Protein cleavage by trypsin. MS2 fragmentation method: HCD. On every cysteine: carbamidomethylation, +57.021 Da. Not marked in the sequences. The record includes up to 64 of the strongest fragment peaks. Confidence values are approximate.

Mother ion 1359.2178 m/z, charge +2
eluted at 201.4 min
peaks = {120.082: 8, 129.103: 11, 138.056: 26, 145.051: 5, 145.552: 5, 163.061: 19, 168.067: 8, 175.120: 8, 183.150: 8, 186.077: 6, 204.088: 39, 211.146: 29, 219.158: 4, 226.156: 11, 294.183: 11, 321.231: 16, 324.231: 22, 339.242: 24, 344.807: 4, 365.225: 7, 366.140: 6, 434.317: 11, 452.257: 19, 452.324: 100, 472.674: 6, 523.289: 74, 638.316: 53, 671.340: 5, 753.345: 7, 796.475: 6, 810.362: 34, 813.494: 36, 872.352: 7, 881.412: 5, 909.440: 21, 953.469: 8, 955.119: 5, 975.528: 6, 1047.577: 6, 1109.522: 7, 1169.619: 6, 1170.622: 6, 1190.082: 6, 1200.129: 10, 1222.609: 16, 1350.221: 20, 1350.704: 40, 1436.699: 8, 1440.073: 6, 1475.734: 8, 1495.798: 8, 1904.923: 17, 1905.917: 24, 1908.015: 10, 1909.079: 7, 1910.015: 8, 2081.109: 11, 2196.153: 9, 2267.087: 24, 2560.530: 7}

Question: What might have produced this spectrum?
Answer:
1. KPLLPYTPGSDVAGVIEAVGDN[+0.9840]ASAFK (very strong, 98%)

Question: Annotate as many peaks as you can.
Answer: 120.082 imm. F, 129.103 y1-18, 183.150 PL-28 internal, 211.146 PL internal, 226.156 b2, 294.183 y2, 321.231 b3-18, 324.231 PLL internal, 339.242 b3, 365.225 y3, 434.317 b4-18, 452.257 y4, 452.324 b4, 523.289 y5, 638.316 y6, 753.345 y7, 796.475 b7-17, 810.362 y8, 813.494 b7, 909.440 y9, 1109.522 y11, 1169.619 b11, 1170.622 b11 isotope, 1190.082 y24^2+, 1222.609 y12, 1350.221 parent-18^2+, 1350.704 parent-17^2+, 1495.798 b15, 1904.923 y20, 1905.917 y20 isotope, 1908.015 b19

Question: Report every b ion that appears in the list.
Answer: b2, b3, b4, b7, b11, b15 and b19.